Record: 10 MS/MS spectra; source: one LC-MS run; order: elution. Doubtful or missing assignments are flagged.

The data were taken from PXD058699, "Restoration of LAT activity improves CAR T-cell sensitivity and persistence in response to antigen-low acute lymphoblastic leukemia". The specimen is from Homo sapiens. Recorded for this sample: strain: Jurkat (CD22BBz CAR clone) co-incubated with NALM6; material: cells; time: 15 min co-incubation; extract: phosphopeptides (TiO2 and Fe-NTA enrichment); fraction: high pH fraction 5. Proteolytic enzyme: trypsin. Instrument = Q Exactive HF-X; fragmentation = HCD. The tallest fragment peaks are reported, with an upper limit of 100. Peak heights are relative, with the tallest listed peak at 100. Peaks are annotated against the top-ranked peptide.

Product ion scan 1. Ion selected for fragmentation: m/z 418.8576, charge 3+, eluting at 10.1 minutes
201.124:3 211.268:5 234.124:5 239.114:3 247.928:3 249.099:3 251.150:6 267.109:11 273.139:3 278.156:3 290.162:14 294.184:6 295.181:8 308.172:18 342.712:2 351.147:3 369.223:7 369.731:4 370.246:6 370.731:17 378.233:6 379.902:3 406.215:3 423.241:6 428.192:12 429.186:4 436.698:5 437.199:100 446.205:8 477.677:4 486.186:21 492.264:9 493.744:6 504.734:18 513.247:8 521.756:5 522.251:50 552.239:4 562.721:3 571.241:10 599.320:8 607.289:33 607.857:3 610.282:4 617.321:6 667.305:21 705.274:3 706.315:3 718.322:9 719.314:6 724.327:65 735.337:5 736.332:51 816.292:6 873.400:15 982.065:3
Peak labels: 239.114 (internal HE-CO), 249.099 (internal HE-H2O), 251.150 (internal IH), 267.109 (internal HE), 278.156 (y(2)-NH3), 295.181 (y(2)), 308.172 (internal GIH), 406.215 (y(3)-NH3), 423.241 (y(3)), 437.199 (y(7)-H3PO4^2+), 477.677 (y(7)-NH3^2+), 486.186 (y(7)^2+), 492.264 (y(4)-H3PO4), 493.744 (y(8)-H3PO4^2+), 522.251 (y(9)-H3PO4^2+), 562.721 (y(9)-NH3^2+), 571.241 (y(9)^2+), 607.289 (y(5)-H3PO4), 705.274 (y(5)), 736.332 (y(6)-H3PO4), 816.292 (y(6)-H2O), 873.400 (y(7)-H3PO4)
Best candidate: LGIHEDS(+79.97)QNR(+6.02)
Probability: 0.99
Backbone bonds with an ion: 5 of 9

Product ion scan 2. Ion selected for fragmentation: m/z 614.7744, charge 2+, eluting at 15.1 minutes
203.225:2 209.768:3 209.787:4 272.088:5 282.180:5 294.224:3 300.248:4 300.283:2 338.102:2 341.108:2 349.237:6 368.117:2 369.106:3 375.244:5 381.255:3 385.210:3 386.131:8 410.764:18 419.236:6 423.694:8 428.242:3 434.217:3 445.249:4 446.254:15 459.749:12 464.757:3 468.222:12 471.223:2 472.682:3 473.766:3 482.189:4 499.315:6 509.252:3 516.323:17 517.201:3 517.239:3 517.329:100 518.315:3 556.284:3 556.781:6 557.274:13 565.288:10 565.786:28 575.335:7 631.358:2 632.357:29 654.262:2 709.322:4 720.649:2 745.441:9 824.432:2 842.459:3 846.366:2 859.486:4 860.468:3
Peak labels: 272.088 (b(3)-H3PO4), 294.224 (y(2)), 381.255 (y(3)), 386.131 (b(4)-H3PO4), 464.757 (y(9)-H2O^2+), 473.766 (y(9)^2+), 518.315 (y(4)), 565.786 (p-H3PO4^2+), 575.335 (y(5)), 632.357 (y(6)), 745.441 (y(7)), 842.459 (y(8)-NH3), 859.486 (y(8))
Best candidate: S(+79.97)DSNLGGHSIR(+6.02)
Probability: 0.70
Also possible: SDS(+79.97)NLGGHSIR(+6.02) 0.25

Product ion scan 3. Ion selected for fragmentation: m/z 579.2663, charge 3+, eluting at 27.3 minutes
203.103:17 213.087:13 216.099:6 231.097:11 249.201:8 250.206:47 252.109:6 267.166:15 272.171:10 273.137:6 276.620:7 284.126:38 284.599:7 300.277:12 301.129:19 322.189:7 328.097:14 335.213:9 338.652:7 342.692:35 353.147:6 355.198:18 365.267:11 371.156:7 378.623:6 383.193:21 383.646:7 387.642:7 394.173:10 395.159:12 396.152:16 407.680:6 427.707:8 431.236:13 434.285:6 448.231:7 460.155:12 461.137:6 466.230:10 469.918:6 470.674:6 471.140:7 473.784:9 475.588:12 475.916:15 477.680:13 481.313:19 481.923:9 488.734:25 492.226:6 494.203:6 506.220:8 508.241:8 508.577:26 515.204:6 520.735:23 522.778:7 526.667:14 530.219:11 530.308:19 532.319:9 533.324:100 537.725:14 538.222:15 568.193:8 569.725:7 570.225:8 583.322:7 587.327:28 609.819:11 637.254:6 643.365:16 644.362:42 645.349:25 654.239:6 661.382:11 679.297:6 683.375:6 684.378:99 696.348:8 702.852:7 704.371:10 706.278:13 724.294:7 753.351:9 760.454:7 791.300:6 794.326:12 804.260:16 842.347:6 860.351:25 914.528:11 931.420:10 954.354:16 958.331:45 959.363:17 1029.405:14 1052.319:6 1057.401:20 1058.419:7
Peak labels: 203.103 (a(2)), 213.087 (b(2)-H2O), 231.097 (b(2)), 250.206 (y(2)), 267.166 (y(5)^2+), 284.126 (internal PAD), 322.189 (y(6)-H2O^2+), 371.156 (b(4)-H2O), 383.193 (internal PADV), 533.324 (y(5)), 637.254 (b(6)-H2O), 643.365 (y(6)-H2O), 644.362 (y(6)-NH3), 661.382 (y(6)), 704.371 (y(14)-H3PO4^2+), 724.294 (b(7)-H3PO4), 753.351 (y(14)^2+), 760.454 (y(7)), 804.260 (b(7)-H2O), 914.528 (y(9)), 958.331 (b(9)-H2O), 1057.401 (b(10)-H2O)
Best candidate: ETGTEHS(+79.97)PGVQPADVK(+4.03)
Probability: 0.70
Also possible: ETGT(+79.97)EHSPGVQPADVK(+4.03) 0.20

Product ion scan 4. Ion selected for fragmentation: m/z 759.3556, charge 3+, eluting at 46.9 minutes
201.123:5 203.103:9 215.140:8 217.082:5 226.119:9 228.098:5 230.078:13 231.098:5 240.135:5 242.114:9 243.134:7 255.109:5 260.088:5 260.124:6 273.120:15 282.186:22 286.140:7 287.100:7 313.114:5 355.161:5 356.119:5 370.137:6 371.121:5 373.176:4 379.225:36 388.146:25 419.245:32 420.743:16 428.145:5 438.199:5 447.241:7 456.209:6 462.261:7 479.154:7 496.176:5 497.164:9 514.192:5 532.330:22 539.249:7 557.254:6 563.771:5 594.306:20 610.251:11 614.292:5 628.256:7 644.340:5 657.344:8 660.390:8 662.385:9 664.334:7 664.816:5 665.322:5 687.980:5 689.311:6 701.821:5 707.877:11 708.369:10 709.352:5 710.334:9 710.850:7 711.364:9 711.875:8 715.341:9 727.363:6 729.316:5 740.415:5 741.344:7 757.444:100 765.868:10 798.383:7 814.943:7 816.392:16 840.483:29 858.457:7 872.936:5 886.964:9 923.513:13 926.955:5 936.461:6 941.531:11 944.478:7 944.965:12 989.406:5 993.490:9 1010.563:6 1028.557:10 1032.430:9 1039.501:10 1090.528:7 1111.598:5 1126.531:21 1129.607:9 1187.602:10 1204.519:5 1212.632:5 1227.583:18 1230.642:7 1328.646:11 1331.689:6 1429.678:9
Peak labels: 201.123 (y(3)-H2O^2+), 203.103 (internal TT), 215.140 (internal LT), 226.119 (internal PQ), 230.078 (internal ND), 255.109 (b(3)-H2O), 260.088 (internal DGS), 273.120 (b(3)), 282.186 (y(2)), 287.100 (internal GND), 370.137 (b(4)-H2O), 371.121 (b(4)-NH3), 379.225 (y(6)^2+), 388.146 (b(4)), 419.245 (y(3)), 420.743 (y(7)-H3PO4^2+), 428.145 (b(5)-NH3), 514.192 (b(6)-H2O), 532.330 (y(4)), 563.771 (y(9)^2+), 614.292 (y(10)^2+), 628.256 (b(7)-NH3), 660.390 (y(5)), 664.816 (y(11)^2+), 665.322 (y(11)^2+ isotope), 715.341 (y(12)^2+), 729.316 (b(8)-NH3), 740.415 (y(6)-NH3), 757.444 (y(6)), 765.868 (y(13)^2+), 816.392 (y(14)^2+), 840.483 (y(7)-H3PO4), 872.936 (y(15)^2+), 936.461 (y(17)-NH3^2+), 941.531 (y(8)-H3PO4), 944.965 (y(17)^2+), 1028.557 (y(9)-H3PO4), 1039.501 (y(8)), 1126.531 (y(9)), 1129.607 (y(10)-H3PO4), 1227.583 (y(10)), 1230.642 (y(11)-H3PO4), 1328.646 (y(11)), 1331.689 (y(12)-H3PO4), 1429.678 (y(12))
Best candidate: TGNDGSLTTTTTSTT(+79.97)PQLHTR(+6.02)
Probability: 0.98
Backbone bonds with an ion: 15 of 20

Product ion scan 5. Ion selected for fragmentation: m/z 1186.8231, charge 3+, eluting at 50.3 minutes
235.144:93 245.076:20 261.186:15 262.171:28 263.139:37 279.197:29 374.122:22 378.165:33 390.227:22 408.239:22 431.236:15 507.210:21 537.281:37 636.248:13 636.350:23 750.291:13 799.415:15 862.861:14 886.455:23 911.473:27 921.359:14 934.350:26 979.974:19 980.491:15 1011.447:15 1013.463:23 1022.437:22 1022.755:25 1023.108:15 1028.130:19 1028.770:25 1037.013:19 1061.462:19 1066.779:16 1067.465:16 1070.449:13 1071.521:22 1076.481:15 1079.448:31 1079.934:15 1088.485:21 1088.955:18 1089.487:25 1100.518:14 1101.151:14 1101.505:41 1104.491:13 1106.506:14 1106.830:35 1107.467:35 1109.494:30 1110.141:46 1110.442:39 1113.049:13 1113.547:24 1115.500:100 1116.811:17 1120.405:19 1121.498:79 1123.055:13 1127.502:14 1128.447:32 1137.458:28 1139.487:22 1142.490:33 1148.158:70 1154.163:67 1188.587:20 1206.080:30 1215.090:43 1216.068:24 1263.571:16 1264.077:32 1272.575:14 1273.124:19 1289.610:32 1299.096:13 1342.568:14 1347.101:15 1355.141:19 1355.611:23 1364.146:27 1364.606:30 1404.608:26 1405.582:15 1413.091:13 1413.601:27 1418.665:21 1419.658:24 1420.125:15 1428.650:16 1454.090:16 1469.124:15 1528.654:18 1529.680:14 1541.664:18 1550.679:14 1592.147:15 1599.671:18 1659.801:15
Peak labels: 235.144 (a(2)), 261.186 (y(2)-H2O), 262.171 (y(2)-NH3), 263.139 (b(2)), 279.197 (y(2)), 374.122 (internal DEE), 378.165 (b(3)), 390.227 (y(3)-H2O), 408.239 (y(3)), 507.210 (b(4)), 537.281 (y(4)), 636.248 (b(5)), 636.350 (y(5)), 750.291 (b(6)), 799.415 (y(6)), 886.455 (y(7)), 911.473 (y(15)^2+), 934.350 (b(8)-H3PO4), 1037.013 (y(17)^2+), 1071.521 (y(18)-H3PO4^2+), 1120.405 (b(10)-H3PO4), 1154.163 (p-H3PO4^3+), 1188.587 (y(10)), 1215.090 (y(21)-H3PO4^2+), 1264.077 (y(21)^2+), 1272.575 (y(11)-NH3), 1289.610 (y(11)), 1413.091 (b(24)-H3PO4^2+), 1413.601 (b(24)-H3PO4^2+ isotope), 1418.665 (y(12)), 1419.658 (y(12) isotope), 1529.680 (y(13)-NH3), 1599.671 (y(27)-H3PO4^2+), 1659.801 (y(14))
Best candidate: YVDEENS(+79.97)DGETS(+79.97)NHR(+6.02)LQETSSQSYVEEQK(+4.03)
Probability: 0.90
Also possible: YVDEENS(+79.97)DGET(+79.97)SNHR(+6.02)LQETSSQSYVEEQK(+4.03) 0.05
Backbone bonds with an ion: 18 of 28

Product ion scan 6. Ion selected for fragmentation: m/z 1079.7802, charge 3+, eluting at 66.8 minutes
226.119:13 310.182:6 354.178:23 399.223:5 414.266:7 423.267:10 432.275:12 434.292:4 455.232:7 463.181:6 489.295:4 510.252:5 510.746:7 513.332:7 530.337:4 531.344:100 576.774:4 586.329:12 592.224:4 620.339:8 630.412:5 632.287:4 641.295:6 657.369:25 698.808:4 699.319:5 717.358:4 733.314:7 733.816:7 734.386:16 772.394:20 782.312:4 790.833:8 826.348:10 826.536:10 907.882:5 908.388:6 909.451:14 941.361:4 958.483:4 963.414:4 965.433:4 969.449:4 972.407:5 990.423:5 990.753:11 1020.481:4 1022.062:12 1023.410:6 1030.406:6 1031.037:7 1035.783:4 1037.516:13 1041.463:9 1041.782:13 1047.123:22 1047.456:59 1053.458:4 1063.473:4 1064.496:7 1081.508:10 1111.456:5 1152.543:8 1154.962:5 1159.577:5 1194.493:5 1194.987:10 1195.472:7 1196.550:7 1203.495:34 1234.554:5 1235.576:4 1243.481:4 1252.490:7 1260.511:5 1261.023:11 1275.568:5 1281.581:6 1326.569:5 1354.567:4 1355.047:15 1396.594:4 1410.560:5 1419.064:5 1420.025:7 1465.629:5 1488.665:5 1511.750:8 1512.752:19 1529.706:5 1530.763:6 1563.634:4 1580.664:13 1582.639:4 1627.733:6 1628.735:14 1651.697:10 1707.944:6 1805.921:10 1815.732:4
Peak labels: 310.182 (y(2)), 414.266 (b(4)-H2O), 423.267 (y(3)), 432.275 (b(4)), 455.232 (y(7)^2+), 463.181 (internal PSYD), 489.295 (b(5)), 510.252 (y(8)-H2O^2+), 510.746 (y(8)-NH3^2+), 576.774 (y(9)^2+), 586.329 (y(4)), 592.224 (internal PSYDE), 620.339 (b(6)), 632.287 (y(10)-H2O^2+), 641.295 (y(10)^2+), 657.369 (y(5)), 698.808 (y(11)^2+), 717.358 (b(7)-NH3), 733.314 (y(12)-H3PO4^2+), 733.816 (y(12)-H3PO4^2+ isotope), 734.386 (b(7)), 772.394 (y(6)), 782.312 (y(12)^2+), 790.833 (y(13)-H3PO4^2+), 826.348 (y(14)-H3PO4^2+), 907.882 (y(15)-H3PO4^2+), 908.388 (y(15)-H3PO4^2+ isotope), 909.451 (y(7)), 972.407 (y(16)-H3PO4^2+), 1020.481 (y(8)-NH3), 1037.516 (y(8)), 1047.123 (p-H3PO4^3+), 1047.456 (p-H3PO4^3+ isotope), 1064.496 (b(10)-NH3), 1111.456 (y(18)-H3PO4^2+), 1152.543 (y(9)), 1154.962 (y(19)-H3PO4^2+), 1196.550 (b(11)), 1203.495 (y(20)-H3PO4^2+), 1243.481 (y(20)-H2O^2+), 1252.490 (y(20)^2+), 1260.511 (y(21)-H3PO4^2+), 1261.023 (y(21)-H3PO4^2+ isotope), 1281.581 (y(10)), 1354.567 (y(23)-H3PO4^2+), 1396.594 (y(11)), 1419.064 (y(24)-H3PO4^2+), 1465.629 (y(12)-H3PO4), 1488.665 (b(13)), 1563.634 (y(12)), 1580.664 (y(13)-H3PO4), 1651.697 (y(14)-H3PO4)
Best candidate: GLK(+4.03)EGMNPSYDEYADS(+79.97)DEDQHDAYLER(+6.02)
Probability: 0.99
Backbone bonds with an ion: 17 of 26

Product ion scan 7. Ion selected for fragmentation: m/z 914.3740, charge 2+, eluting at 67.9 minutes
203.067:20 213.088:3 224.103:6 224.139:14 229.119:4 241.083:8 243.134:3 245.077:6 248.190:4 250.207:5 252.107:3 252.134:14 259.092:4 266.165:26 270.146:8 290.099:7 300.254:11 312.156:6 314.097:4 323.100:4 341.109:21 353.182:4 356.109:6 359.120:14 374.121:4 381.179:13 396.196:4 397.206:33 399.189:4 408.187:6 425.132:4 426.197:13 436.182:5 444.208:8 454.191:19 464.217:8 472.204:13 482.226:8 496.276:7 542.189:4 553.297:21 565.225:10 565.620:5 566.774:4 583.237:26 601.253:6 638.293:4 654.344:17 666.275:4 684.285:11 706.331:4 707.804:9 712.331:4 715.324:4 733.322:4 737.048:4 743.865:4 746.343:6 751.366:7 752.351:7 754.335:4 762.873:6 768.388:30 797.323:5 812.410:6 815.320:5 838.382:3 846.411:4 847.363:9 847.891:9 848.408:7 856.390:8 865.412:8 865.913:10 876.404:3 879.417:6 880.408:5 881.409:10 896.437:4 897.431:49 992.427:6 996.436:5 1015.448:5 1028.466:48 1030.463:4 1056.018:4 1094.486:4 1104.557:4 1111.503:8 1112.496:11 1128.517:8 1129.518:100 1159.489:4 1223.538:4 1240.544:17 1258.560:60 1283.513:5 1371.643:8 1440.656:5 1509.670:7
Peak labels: 203.067 (b(2)), 243.134 (internal LE), 266.165 (y(2)), 290.099 (b(3)), 359.120 (b(4)-H3PO4), 397.206 (y(3)), 472.204 (b(5)-H3PO4), 496.276 (y(4)), 553.297 (y(5)), 601.253 (b(6)-H3PO4), 654.344 (y(6)), 751.366 (y(7)-NH3), 768.388 (y(7)), 879.417 (y(8)-H2O), 880.408 (y(8)-NH3), 897.431 (y(8)), 1028.466 (y(9)), 1111.503 (y(10)-H2O), 1112.496 (y(10)-NH3), 1129.518 (y(10)), 1240.544 (y(11)-H2O), 1258.560 (y(11)), 1371.643 (y(12)), 1440.656 (y(13)-H3PO4)
Best candidate: SDSS(+79.97)LETMENTGVMDK(+4.03)
Probability: 0.95
Backbone bonds with an ion: 13 of 15

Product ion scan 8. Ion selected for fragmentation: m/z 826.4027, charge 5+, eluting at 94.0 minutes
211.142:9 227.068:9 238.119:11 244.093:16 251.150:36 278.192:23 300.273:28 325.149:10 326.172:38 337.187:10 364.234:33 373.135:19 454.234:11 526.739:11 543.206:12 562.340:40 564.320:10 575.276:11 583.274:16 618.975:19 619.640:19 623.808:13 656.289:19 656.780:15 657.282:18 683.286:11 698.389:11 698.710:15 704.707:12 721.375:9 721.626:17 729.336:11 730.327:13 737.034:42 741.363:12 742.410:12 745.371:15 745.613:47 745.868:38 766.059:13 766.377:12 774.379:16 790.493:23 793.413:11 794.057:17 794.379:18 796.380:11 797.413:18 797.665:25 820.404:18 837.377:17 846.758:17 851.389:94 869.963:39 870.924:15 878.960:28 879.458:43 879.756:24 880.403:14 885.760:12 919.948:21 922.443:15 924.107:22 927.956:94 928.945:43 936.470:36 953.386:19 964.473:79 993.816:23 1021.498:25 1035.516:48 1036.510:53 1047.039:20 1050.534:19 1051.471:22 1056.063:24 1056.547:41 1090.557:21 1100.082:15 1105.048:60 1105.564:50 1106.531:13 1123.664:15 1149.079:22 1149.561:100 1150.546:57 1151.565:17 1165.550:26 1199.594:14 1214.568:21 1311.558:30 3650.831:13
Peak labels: 211.142 (internal PL), 244.093 (internal DQ), 251.150 (b(2)), 278.192 (y(2)), 326.172 (internal PLD), 364.234 (b(3)), 373.135 (internal DQE), 562.340 (y(10)^2+), 564.320 (b(5)), 575.276 (b(11)^2+), 583.274 (internal PLDQE), 618.975 (y(16)^3+), 623.808 (b(12)^2+), 729.336 (b(14)-NH3^2+), 737.034 (y(20)^3+), 745.371 (y(13)-NH3^2+), 766.059 (y(21)^3+), 766.377 (a(7)), 790.493 (y(7)), 794.379 (b(7)), 851.389 (b(8)), 870.924 (y(15)-NH3^2+), 878.960 (y(16)-H3PO4^2+), 879.458 (y(16)-H3PO4^2+ isotope), 927.956 (y(16)^2+), 964.473 (b(9)), 993.816 (y(27)^3+), 1035.516 (b(10)), 1056.063 (y(20)-H3PO4^2+), 1105.048 (y(20)^2+), 1123.664 (y(10)), 1149.561 (b(11)), 1150.546 (y(32)^3+)
Best candidate: LHIAEDDGIANPLDQETSPASVPNHESS(+79.97)PHVSQALLPR(+6.02)
Probability: 0.70
Also possible: LHIAEDDGIANPLDQETSPASVPNHES(+79.97)SPHVSQALLPR(+6.02) 0.20

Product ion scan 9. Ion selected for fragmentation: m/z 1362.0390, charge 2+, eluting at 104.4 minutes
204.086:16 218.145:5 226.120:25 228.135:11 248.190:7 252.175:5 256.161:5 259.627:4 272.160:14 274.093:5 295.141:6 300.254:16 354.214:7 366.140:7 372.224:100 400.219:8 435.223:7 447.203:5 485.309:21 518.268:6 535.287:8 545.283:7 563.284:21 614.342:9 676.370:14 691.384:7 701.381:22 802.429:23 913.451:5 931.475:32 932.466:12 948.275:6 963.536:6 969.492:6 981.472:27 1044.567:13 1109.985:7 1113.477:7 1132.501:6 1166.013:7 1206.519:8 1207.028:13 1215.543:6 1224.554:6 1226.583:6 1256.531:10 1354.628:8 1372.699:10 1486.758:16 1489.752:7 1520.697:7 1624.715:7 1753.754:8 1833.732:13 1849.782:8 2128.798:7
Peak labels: 226.120 (internal PQ), 228.135 (internal VQ), 272.160 (b(3)), 354.214 (y(3)-H2O), 372.224 (y(3)), 400.219 (b(4)), 485.309 (y(4)), 535.287 (a(5)), 563.284 (b(5)), 676.370 (b(6)), 701.381 (y(6)), 802.429 (y(7)), 931.475 (y(8)), 1044.567 (y(9))
Best candidate: TAVQYIES(+79.97)S(+79.97)DS(+79.97)EEIETSELPQK
Probability: 0.95
Backbone bonds with an ion: 10 of 21

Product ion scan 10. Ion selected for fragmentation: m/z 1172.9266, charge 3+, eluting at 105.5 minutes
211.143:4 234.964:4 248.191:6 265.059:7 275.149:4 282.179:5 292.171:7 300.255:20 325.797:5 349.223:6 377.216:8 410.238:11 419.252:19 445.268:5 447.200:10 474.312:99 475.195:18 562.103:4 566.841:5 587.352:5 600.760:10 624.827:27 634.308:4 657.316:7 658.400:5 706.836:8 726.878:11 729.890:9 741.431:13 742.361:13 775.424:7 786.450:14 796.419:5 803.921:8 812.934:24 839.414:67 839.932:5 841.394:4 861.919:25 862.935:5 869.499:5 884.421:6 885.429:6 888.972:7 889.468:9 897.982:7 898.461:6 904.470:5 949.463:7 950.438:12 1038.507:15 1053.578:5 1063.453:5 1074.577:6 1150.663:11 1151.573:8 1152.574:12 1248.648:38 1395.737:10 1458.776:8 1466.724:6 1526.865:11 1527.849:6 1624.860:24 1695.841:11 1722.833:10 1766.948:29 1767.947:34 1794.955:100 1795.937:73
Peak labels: 211.143 (internal PL), 265.059 (internal PS(+79.97)), 282.179 (internal PLA), 410.238 (internal PQAL), 474.312 (y(4)), 475.195 (internal PS(+79.97)PL), 624.827 (y(11)^2+), 729.890 (y(13)^2+), 741.431 (y(7)-H3PO4), 742.361 (y(6)), 812.934 (y(15)-H3PO4^2+), 839.414 (y(7)), 839.932 (b(17)-NH3^2+), 861.919 (y(15)^2+), 869.499 (y(8)-H3PO4), 888.972 (b(18)-H2O^2+), 889.468 (b(18)-NH3^2+), 897.982 (b(18)^2+), 949.463 (y(8)-H2O), 950.438 (y(8)-NH3), 1038.507 (y(9)), 1150.663 (y(11)-H3PO4), 1248.648 (y(11)), 1395.737 (b(14)), 1458.776 (y(13)), 1624.860 (y(15)-H3PO4), 1722.833 (y(15)), 1766.948 (a(18)), 1767.947 (a(18) isotope), 1794.955 (b(18))
Best candidate: GSVPSPSPR(+6.02)PQALDATQVPS(+79.97)PLPLAQPST(+79.97)PPVR(+6.02)
Probability: 0.65
Also possible: GSVPSPSPR(+6.02)PQALDATQVPS(+79.97)PLPLAQPS(+79.97)TPPVR(+6.02) 0.20